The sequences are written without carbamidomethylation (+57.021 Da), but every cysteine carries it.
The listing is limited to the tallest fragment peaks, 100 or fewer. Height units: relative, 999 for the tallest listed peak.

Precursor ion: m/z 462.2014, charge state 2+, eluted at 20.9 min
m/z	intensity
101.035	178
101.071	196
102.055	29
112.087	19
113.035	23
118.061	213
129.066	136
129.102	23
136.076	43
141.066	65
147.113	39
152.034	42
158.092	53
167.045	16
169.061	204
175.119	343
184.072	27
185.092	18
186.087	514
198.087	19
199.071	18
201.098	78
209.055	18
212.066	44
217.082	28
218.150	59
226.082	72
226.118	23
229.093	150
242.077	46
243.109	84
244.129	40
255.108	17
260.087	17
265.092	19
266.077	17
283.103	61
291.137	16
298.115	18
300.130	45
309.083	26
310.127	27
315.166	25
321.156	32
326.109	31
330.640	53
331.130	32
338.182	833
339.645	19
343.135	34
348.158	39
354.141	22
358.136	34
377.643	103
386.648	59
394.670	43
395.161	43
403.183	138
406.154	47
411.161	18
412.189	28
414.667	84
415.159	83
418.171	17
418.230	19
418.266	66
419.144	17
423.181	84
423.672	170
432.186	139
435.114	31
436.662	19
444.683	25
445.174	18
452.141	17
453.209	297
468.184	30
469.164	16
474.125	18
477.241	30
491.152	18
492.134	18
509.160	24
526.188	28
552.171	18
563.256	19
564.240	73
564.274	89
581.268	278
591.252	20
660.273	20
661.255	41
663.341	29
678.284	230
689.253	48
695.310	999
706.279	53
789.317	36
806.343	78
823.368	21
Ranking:
  [Carbamyl]-GQNQDYR 99%
Molecular formula: C36H54N14O15
Species: Homo sapiens
Precursor neutral mass: 922.388 Da
Order taken from the database: none
Fragment annotation: 695.310 (y5) | 338.182 (y2) | 175.119 (y1) | 453.209 (y3) | 581.268 (y4) | 678.284 (y5-NH3) | 101.071 (imm. Q) | 101.035 (b1) | 229.093 (b2) | 403.183 (y6-H2O 2+) | 243.109 (internal QN) | 201.098 (a2) | 806.343 (y6-NH3) | 564.240 (y4-NH3) | 158.092 (y1-NH3) | 212.066 (b2-NH3) | 136.076 (imm. Y) | 348.158 (y5 2+) | 358.136 (internal NQD) | 343.135 (b3) | 321.156 (y2-NH3) | 326.109 (b3-NH3) | 412.189 (y6 2+) | 823.368 (y6) | 112.087 (imm. R-NH3) | 339.645 (y5-NH3 2+) | 563.256 (y4-H2O) | 291.137 (y4 2+)

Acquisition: Species: Homo sapiens. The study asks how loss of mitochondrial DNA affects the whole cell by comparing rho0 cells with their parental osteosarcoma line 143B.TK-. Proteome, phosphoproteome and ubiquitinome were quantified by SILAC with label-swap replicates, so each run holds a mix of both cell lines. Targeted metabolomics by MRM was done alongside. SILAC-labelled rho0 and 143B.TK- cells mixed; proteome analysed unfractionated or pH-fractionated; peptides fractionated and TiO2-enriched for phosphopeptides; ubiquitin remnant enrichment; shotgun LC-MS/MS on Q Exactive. Experimental condition: material: cells; strain: 143B.TK- and its rho0 derivative (mixed); method: SILAC labelling, Q Exactive; silac mix: rho0 cells versus parental 143B.TK- cells. Enzyme used for proteolysis: trypsin. Ion dissociation was performed by HCD.